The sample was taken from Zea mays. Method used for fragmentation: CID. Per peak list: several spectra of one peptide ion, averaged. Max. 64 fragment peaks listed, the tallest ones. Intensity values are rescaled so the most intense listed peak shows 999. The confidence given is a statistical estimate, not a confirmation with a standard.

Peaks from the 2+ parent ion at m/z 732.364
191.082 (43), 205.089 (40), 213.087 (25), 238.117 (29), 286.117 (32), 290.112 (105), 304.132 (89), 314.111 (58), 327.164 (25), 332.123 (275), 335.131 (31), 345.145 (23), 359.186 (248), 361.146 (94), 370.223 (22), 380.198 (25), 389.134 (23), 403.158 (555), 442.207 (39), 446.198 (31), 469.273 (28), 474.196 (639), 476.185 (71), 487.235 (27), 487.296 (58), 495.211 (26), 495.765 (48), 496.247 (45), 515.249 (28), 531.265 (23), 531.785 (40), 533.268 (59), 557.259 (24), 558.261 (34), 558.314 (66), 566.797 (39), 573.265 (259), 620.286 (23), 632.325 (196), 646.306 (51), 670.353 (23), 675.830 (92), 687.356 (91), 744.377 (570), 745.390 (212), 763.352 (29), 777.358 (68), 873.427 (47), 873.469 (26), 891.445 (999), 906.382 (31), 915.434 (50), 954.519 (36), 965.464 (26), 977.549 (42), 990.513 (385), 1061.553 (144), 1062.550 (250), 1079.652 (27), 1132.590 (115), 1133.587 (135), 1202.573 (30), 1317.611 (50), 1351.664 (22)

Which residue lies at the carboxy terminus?
K, that is, lysine.

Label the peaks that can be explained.
ion	m/z
y3	359.186
y5	558.314
y6	687.356
y7	744.377
y8	891.445
y9	990.513
y9++	495.765
y10	1061.553
y10++	531.265
y11	1132.590
y11++	566.797
y12++	632.325
y13++	675.830
b3	332.123
b4	403.158
b5	474.196
b6	573.265
b8	777.358
b9	906.382
b12	1202.573
b13	1317.611
y4-H2O	469.273
y8-H2O	873.427
y9-NH3++	487.235
b3-H2O	314.111
a3	304.132
a5	446.198
internal-PD	213.087
internal-SMA	290.112
internal-SMAA	361.146
y7 M+1	745.390
y11 M+1	1133.587

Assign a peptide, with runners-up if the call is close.
[+42.0106]-ASMAAVFGEAKPDK, 99%